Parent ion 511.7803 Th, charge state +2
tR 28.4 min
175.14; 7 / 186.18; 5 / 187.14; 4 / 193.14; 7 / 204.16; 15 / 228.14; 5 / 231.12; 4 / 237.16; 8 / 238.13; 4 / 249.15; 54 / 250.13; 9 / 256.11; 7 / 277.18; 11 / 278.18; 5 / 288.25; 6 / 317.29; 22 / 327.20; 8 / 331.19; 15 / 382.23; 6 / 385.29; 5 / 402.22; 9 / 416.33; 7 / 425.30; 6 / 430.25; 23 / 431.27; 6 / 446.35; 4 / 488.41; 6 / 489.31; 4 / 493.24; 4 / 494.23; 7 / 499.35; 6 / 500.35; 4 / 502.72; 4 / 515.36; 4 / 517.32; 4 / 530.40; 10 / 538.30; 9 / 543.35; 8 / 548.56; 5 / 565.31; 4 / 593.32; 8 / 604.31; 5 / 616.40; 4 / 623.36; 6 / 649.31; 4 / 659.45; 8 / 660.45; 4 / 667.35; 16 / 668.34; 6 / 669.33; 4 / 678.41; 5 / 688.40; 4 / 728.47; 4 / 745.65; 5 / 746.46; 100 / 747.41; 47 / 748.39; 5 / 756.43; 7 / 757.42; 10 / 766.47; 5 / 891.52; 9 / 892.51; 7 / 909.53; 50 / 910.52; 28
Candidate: IYSENVLGK - 99%
Monoisotopic mass: 1021.5444 Da
Precursor mass error: +1.6 ppm
Intensity explained: 56%
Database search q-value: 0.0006
Fragment matches:
175.14; 7 "n/a" / 186.18; 5 "y_2-H2O" / 187.14; 4 "n/a" / 193.14; 7 "n/a" / 204.16; 15 "y_2" / 228.14; 5 "n/a" / 231.12; 4 "n/a" / 237.16; 8 "n/a" / 238.13; 4 "n/a" / 249.15; 54 "a_2" / 250.13; 9 "n/a" / 256.11; 7 "n/a" / 277.18; 11 "b_2" / 278.18; 5 "n/a" / 288.25; 6 "n/a" / 317.29; 22 "y_3" / 327.20; 8 "n/a" / 331.19; 15 "n/a" / 382.23; 6 "n/a" / 385.29; 5 "n/a" / 402.22; 9 "n/a" / 416.33; 7 "y_4" / 425.30; 6 "n/a" / 430.25; 23 "n/a" / 431.27; 6 "n/a" / 446.35; 4 "n/a" / 488.41; 6 "n/a" / 489.31; 4 "n/a" / 493.24; 4 "b_4" / 494.23; 7 "n/a" / 499.35; 6 "n/a" / 500.35; 4 "n/a" / 502.72; 4 "n/a" / 515.36; 4 "n/a" / 517.32; 4 "n/a" / 530.40; 10 "y_5" / 538.30; 9 "n/a" / 543.35; 8 "n/a" / 548.56; 5 "n/a" / 565.31; 4 "n/a" / 593.32; 8 "n/a" / 604.31; 5 "n/a" / 616.40; 4 "n/a" / 623.36; 6 "n/a" / 649.31; 4 "n/a" / 659.45; 8 "y_6" / 660.45; 4 "y_6 isotope" / 667.35; 16 "n/a" / 668.34; 6 "n/a" / 669.33; 4 "n/a" / 678.41; 5 "a_6" / 688.40; 4 "b_6-H2O" / 728.47; 4 "y_7-H2O" / 745.65; 5 "n/a" / 746.46; 100 "y_7" / 747.41; 47 "y_7 isotope" / 748.39; 5 "n/a" / 756.43; 7 "n/a" / 757.42; 10 "n/a" / 766.47; 5 "n/a" / 891.52; 9 "y_8-H2O" / 892.51; 7 "n/a" / 909.53; 50 "y_8" / 910.52; 28 "y_8 isotope"

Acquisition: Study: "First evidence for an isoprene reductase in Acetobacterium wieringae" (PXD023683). Sample conditions: organism: enrichment culture (Acetobacterium wieringae and Comamonas sp.); material: cells; medium: H2/bicarbonate minimal medium; treatment: no isoprene; time: 10 days. Protease used: trypsin. Peptides were fragmented with HCD and the spectra were recorded on Orbitrap Fusion Lumos. The fragment scans are low resolution (about ±0.5 m/z).